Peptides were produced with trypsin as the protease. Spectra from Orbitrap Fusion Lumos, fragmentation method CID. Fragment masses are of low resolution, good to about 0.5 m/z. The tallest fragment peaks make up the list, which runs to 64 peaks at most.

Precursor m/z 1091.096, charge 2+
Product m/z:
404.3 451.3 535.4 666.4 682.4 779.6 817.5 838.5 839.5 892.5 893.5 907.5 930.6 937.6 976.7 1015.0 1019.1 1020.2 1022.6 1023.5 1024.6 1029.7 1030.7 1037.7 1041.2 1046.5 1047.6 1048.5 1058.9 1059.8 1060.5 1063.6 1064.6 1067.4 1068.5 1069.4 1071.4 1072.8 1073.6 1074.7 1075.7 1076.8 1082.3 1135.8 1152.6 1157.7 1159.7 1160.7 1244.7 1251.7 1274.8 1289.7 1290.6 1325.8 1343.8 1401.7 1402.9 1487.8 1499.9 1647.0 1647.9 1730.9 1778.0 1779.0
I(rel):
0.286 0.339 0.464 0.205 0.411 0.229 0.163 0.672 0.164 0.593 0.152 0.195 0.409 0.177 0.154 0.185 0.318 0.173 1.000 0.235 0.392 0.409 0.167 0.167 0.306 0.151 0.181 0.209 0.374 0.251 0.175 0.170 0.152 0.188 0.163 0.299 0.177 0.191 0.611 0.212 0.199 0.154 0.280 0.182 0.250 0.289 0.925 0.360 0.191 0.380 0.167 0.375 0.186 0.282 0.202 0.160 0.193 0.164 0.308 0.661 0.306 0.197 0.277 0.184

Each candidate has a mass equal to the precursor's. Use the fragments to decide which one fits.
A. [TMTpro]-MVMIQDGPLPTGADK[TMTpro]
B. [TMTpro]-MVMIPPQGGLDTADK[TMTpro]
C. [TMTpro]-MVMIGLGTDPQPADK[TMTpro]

Which one? A, [TMTpro]-MVMIQDGPLPTGADK[TMTpro]. Matched fragment ions of the b and y series: 14 for A, 8 for B and 8 for C.

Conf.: almost certain
Annotation: 451.3 is y1, 892.5 is y6, 1159.7 is y9, 1274.8 is y10, 1402.9 is y11, 1647.0 is y13, 535.4 is b2, 666.4 is b3, 779.6 is b4, 907.5 is b5, 1022.6 is b6, 1289.7 is b9, 1487.8 is b11, 1730.9 is b14, 1082.3 is p-18(2+), 893.5 is y6 iso1, 1023.5 is b6 iso1, 1160.7 is y9 iso1, 1290.6 is b9 iso1, 1647.9 is y13 iso1